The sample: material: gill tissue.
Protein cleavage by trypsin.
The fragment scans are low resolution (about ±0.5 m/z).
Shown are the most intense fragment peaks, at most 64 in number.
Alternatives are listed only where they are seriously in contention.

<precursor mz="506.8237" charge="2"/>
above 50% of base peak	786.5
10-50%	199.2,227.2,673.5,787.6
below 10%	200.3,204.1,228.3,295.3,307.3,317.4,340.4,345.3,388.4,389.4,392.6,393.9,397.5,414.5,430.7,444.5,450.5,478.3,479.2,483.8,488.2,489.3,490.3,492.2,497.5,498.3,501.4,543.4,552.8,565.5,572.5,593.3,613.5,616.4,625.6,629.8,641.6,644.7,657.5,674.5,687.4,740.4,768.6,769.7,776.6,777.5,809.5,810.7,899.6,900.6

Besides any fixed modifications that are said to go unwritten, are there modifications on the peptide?
None to report.

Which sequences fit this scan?
ILLGDLALGK 0.99

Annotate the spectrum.
199.2 [a2], 204.1 [y2], 227.2 [b2], 340.4 [b3], 393.9 [y8^2+], 397.5 [b4], 450.5 [y9^2+], 616.4 [y6], 673.5 [y7], 674.5 [y7 13C], 786.5 [y8], 787.6 [y8 13C], 809.5 [b8], 810.7 [b8 13C], 899.6 [y9], 900.6 [y9 13C]

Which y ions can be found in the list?
y2, y6, y7, y8 and y9.